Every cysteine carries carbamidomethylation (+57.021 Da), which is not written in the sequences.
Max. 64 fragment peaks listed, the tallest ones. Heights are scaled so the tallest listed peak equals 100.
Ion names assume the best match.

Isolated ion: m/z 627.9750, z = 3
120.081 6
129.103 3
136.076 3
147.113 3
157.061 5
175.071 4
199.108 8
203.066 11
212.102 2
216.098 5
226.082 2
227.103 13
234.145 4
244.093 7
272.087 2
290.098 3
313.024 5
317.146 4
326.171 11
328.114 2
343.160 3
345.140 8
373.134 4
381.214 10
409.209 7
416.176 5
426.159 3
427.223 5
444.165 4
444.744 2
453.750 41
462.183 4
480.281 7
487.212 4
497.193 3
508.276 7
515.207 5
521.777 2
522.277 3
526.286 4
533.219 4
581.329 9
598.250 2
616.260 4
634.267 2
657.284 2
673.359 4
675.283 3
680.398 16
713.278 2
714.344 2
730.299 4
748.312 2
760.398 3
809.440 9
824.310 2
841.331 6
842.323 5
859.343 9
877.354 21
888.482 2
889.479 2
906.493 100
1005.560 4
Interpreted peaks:
| m/z | ion |
|---|---|
| 147.113 | y1 |
| 234.145 | y2 |
| 381.214 | y3 |
| 480.281 | y4 |
| 581.329 | y5 |
| 680.398 | y6 |
| 809.440 | y7 |
| 906.493 | y8 |
| 453.750 | y8++ |
| 1005.560 | y9 |
| 203.066 | b2 |
| 290.098 | b3 |
| 462.183 | b5 |
| 533.219 | b6 |
| 634.267 | b7 |
| 748.312 | b8 |
| 877.354 | b9 |
| 129.103 | y1-H2O |
| 888.482 | y8-H2O |
| 444.744 | y8-H2O++ |
| 272.087 | b3-H2O |
| 373.134 | b4-H2O |
| 515.207 | b6-H2O |
| 616.260 | b7-H2O |
| 730.299 | b8-H2O |
| 859.343 | b9-H2O |
| 175.071 | a2 |
| 199.108 | int(PE-CO) |
| 216.098 | int(TN) |
| 226.082 | int(NE-H2O) |
| 227.103 | int(PE) |
| 244.093 | int(NE) |
| 326.171 | int(EVP) |
| 343.160 | int(NEV) |
| 345.140 | int(TNE) |
| 416.176 | int(ATNE) |
| 526.286 | int(PEVTV) |
| 673.359 | int(PEVTVF) |
| 120.081 | Imm-F |
| 889.479 | y8-H2O M+1 |
Possible identities:
1. SN[+0.9840]STAATNEVPEVTVFSK (confident)
Modified residues: deamidation on N2 | Calculated mass: 1880.9004 Da | Explained intensity: 81% | Neutral mass: 1880.903 Da | Order not shown by the fragments: S1-N2, T4-A5

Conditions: Sample organism: Homo sapiens. Digest: trypsin. Fragment ions were generated by HCD.